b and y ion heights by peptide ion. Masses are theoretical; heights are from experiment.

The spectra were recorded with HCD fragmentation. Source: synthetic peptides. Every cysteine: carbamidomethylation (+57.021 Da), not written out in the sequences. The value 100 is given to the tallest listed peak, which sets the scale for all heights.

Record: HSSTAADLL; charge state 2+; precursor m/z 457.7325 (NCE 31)
132.102 = 33 "y1"
225.098 = 23 "b2"
245.186 = 9 "y2"
312.130 = 3 "b3"
413.178 = 7 "b4"
484.215 = 26 "b5"
555.252 = 17 "b6"
670.279 = 100 "b7"
783.363 = 7 "b8"

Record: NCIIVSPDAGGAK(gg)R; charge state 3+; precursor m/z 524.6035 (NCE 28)
175.119 = 8 "y1"
273.161 = 9 "y4^2"
275.081 = 59 "b2"
301.672 = 11 "y5^2"
337.191 = 13 "y6^2"
388.165 = 45 "b3"
417.257 = 4 "y2"
443.230 = 100 "y8^2"
486.746 = 58 "y9^2"
488.294 = 6 "y3"
501.249 = 28 "b4"
536.281 = 19 "y10^2"
545.315 = 26 "y4"
592.823 = 13 "y11^2"
600.317 = 18 "b5"
602.337 = 77 "y5"
649.365 = 12 "y12^2"
673.374 = 37 "y6"
687.349 = 23 "b6"
729.380 = 6 "y13^2"
788.401 = 34 "y7"
885.454 = 45 "y8"
899.429 = 6 "b8"
972.486 = 32 "y9"
1071.554 = 15 "y10"

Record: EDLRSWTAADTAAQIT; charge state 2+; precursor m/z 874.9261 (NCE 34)
120.066 = 29 "y1"
233.150 = 37 "y2"
245.077 = 10 "b2"
361.208 = 6 "y3"
480.233 = 22 "b8^2"
514.262 = 24 "b4"
515.751 = 27 "b9^2"
573.265 = 31 "b10^2"
601.294 = 20 "b5"
623.789 = 69 "b11^2"
659.307 = 14 "b12^2"
694.826 = 4 "b13^2"
787.373 = 29 "b6"
815.397 = 8 "b15^2"
888.421 = 43 "b7"
959.458 = 69 "b8"
1030.495 = 67 "b9"
1145.522 = 100 "b10"
1246.570 = 22 "b11"
1317.607 = 31 "b12"
1388.644 = 51 "b13"
1516.703 = 37 "b14"

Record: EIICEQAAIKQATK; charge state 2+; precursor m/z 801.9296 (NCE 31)
147.113 = 16 "y1"
243.134 = 100 "b2"
248.160 = 24 "y2"
319.198 = 25 "y3"
356.218 = 16 "b3"
447.256 = 31 "y4"
479.788 = 2 "y9^2"
516.249 = 7 "b4"
544.309 = 3 "y10^2"
575.351 = 62 "y5"
624.324 = 82 "y11^2"
645.291 = 10 "b5"
680.866 = 94 "y12^2"
688.435 = 35 "y6"
737.408 = 8 "y13^2"
759.472 = 52 "y7"
773.350 = 2 "b6"
830.509 = 60 "y8"
844.387 = 9 "b7"
915.424 = 13 "b8"
958.568 = 39 "y9"
1028.508 = 7 "b9"
1087.611 = 54 "y10"
1156.603 = 3 "b10"
1247.641 = 80 "y11"
1284.662 = 2 "b11"
1360.725 = 25 "y12"

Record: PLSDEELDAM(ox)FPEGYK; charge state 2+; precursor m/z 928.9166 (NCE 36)
147.113 = 10 "y1"
211.144 = 34 "b2"
298.176 = 15 "b3"
310.176 = 7 "y2"
367.198 = 29 "y3"
413.203 = 23 "b4"
496.240 = 10 "y4"
542.246 = 9 "b5"
593.293 = 100 "y5"
671.288 = 12 "b6"
740.361 = 24 "y6"
784.372 = 4 "b7"
887.397 = 5 "y7"
899.399 = 6 "b8"
958.434 = 8 "y8"
970.436 = 3 "b9"
1073.461 = 8 "y9"
1117.472 = 2 "b10"
1186.545 = 4 "y10"
1315.588 = 2 "y11"
1646.689 = 1 "y14"

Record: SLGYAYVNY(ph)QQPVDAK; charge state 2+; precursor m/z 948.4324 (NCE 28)
147.113 = 6 "y1"
201.123 = 13 "b2"
218.150 = 19 "y2"
258.145 = 27 "b3"
333.177 = 25 "y3"
421.208 = 10 "b4"
432.245 = 4 "y4"
492.245 = 14 "b5"
529.298 = 100 "y5"
621.282 = 5 "y10^2"
655.309 = 7 "b6"
657.357 = 8 "y6"
702.813 = 6 "y11^2"
738.332 = 4 "y12^2"
754.377 = 4 "b7"
785.415 = 10 "y7"
819.864 = 1 "y13^2"
848.374 = 3 "y14^2"
868.420 = 1 "b8"
1028.445 = 21 "y8"
1111.450 = 3 "b9"
1142.488 = 69 "y9"
1239.508 = 3 "b10"
1241.556 = 64 "y10"
1367.567 = 6 "b11"
1404.620 = 53 "y11"
1475.657 = 34 "y12"
1695.741 = 4 "y14"

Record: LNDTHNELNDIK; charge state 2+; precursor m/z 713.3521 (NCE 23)
147.113 = 42 "y1"
260.197 = 100 "y2"
489.267 = 10 "y4"
491.751 = 12 "y8^2"
542.275 = 34 "y9^2"
581.268 = 15 "b5"
583.757 = 35 "b10^2"
599.789 = 39 "y10^2"
656.810 = 16 "y11^2"
824.353 = 13 "b7"
845.436 = 35 "y7"
982.495 = 12 "y8"
1083.543 = 12 "y9"
1166.507 = 86 "b10"
1198.570 = 12 "y10"
1279.591 = 31 "b11"